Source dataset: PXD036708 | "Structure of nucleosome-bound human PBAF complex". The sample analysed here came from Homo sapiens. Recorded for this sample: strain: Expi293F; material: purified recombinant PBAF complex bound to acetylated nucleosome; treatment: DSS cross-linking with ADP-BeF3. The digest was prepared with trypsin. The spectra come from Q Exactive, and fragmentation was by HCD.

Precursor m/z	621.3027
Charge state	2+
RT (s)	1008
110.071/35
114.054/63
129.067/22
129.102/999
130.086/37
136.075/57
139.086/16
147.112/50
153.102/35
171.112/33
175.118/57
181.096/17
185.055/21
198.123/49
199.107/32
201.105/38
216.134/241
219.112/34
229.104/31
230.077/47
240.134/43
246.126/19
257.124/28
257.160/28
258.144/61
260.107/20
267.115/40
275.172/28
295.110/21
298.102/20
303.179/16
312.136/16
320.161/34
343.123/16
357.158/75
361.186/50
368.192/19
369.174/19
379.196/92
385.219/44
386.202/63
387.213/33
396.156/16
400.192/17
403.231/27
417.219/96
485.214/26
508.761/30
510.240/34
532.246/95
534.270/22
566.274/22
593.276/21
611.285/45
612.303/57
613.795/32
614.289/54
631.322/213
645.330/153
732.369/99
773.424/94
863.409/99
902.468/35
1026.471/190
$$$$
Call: SKYMTPMQQK, 0.99
Calculated mass: 1240.5944 Da; Backbone bonds with an ion: 8 of 9; Protein: Protein polybromo-1 (PBRM1, Q86U86); Location: 652-661; Organism: Homo sapiens; Measured neutral mass: 1240.591 Da; Order taken from the database: S1-K2
Peak labels:
129.102  y1-H2O
216.134  b2
631.322  y5
1026.471  y8
732.369  y6
863.409  y7
379.196  b3
357.158  PMQ internal
386.202  y3-NH3
258.144  y2-NH3
136.075  imm(Y)
612.303  precursor-H2O++
614.289  y5-NH3
361.186  b3-H2O
147.112  y1
198.123  b2-H2O
611.285  b5
385.219  y3-H2O
130.086  y1-NH3
510.240  b4
199.107  b2-NH3
257.160  y2-H2O
275.172  y2
403.231  y3
485.214  PMQQ internal
534.270  y4
593.276  b5-H2O
396.156  YMT internal